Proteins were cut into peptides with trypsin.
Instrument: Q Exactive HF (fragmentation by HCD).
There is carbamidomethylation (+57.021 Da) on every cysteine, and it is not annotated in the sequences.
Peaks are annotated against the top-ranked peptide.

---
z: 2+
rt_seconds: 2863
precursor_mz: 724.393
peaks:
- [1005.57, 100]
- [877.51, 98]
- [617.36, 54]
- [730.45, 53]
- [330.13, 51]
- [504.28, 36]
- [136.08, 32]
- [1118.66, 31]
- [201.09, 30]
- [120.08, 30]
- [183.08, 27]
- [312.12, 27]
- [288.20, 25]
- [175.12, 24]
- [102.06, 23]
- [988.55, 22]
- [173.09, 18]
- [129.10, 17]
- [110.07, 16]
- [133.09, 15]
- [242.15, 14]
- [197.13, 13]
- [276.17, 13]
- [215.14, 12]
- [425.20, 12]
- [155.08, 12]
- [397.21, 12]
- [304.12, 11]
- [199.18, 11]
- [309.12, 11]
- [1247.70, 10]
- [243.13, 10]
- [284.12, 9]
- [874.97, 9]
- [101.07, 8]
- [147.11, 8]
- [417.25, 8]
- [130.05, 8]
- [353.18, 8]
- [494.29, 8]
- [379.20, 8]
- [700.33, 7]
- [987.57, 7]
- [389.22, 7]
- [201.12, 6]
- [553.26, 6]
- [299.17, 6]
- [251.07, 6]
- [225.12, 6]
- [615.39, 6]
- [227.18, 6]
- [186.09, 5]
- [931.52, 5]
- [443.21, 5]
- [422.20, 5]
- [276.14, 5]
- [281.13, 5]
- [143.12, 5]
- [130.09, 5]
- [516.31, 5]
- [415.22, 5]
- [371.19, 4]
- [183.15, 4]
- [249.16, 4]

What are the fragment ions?
immonium Q (101.07) | a1+ (102.06) | immonium F (120.08) | a2+ (173.09) | y1+ (175.12) | b2-H2O+ (183.08) | internal IL-CO (199.18) | b2+ (201.09) | internal LS (201.12) | internal EI-CO (215.14) | internal EI-H2O (225.12) | internal IL (227.18) | internal IQ (242.15) | internal EI (243.13) | internal QF (276.14) | y2+ (288.20) | b3-H2O+ (312.12) | b3+ (330.13) | internal EIQ-H2O (353.18) | internal EIQ (371.19) | internal IQF (389.22) | y3+ (417.25) | b4-H2O+ (425.20) | y8-H2O++ (494.29) | y4+ (504.28) | b5-H2O+ (553.26) | y5+ (617.36) | b6-H2O+ (700.33) | y6+ (730.45) | y7+ (877.51) | y8-H2O+ (987.57) | y8-NH3+ (988.55) | y8+ (1005.57) | y9+ (1118.66) | y10+ (1247.70)

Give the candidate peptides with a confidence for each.
EAEIQFILSEIR
Certainty: 99%

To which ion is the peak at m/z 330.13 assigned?
Peak at m/z 330.13, assigned b3+: the first 3 residues (EAE), charge 1+.

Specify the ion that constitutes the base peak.
The m/z 1005.57 peak is y8+, meaning the last 8 residues (QFILSEIR), charge 1+.

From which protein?
Glycerol-3-phosphate dehydrogenase (pdam_00013696, A0A3M6UK65, Pocillopora damicornis), residues 374 to 385; it is shared, with other genes numbering 1.

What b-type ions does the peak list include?
b2 and b3.